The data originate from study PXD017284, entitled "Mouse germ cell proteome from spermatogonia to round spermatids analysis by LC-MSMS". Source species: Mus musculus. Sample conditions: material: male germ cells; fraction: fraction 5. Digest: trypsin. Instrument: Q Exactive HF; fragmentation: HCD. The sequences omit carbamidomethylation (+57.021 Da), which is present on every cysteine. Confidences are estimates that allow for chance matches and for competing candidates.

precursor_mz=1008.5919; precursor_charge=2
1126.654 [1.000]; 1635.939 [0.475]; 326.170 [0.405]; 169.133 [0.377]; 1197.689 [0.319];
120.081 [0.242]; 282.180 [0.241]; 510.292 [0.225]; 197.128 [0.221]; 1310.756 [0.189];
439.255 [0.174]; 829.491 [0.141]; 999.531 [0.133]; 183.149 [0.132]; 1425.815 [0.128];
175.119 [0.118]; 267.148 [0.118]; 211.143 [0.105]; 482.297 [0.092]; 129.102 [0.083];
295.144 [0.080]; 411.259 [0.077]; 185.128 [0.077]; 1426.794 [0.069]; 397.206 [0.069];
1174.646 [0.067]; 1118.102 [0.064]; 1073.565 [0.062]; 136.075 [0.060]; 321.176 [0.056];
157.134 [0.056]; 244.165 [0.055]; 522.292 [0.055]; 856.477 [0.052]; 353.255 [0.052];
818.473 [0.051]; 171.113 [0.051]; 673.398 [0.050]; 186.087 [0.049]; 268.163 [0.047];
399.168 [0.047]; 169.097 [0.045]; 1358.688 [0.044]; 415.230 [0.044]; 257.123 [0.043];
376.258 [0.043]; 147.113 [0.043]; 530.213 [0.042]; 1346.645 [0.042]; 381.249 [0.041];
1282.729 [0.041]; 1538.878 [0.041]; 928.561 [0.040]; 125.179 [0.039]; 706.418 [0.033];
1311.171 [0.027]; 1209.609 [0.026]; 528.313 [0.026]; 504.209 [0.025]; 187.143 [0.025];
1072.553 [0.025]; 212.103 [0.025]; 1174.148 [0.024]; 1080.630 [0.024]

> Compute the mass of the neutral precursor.
Take the m/z, subtract 1.00728, multiply what remains by 2, and you get 2015.169 Da.

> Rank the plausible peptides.
LAPVPLDLAPTVGVSVALQR - 99%

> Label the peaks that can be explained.
157.13 -> a2 | 169.10 -> internal AP | 169.13 -> internal PV-CO | 171.11 -> internal VA | 175.12 -> y1 | 183.15 -> internal PL-CO | 185.13 -> b2 | 197.13 -> internal PV | 211.14 -> internal PL | 268.16 -> internal APV | 282.18 -> b3 | 326.17 -> internal PLD | 353.26 -> a4 | 381.25 -> b4 | 397.21 -> internal DLAP | 439.26 -> internal PLDL | 510.29 -> internal PLDLA | 522.29 -> internal PVPLD | 673.40 -> y6 | 706.42 -> b7 | 818.47 -> y16²⁺ | 829.49 -> y8 | 928.56 -> y9 | 1126.65 -> y11 | 1197.69 -> y12 | 1425.82 -> y14 | 1538.88 -> y15 | 1635.94 -> y16

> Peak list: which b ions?
b2, b3, b4 and b7.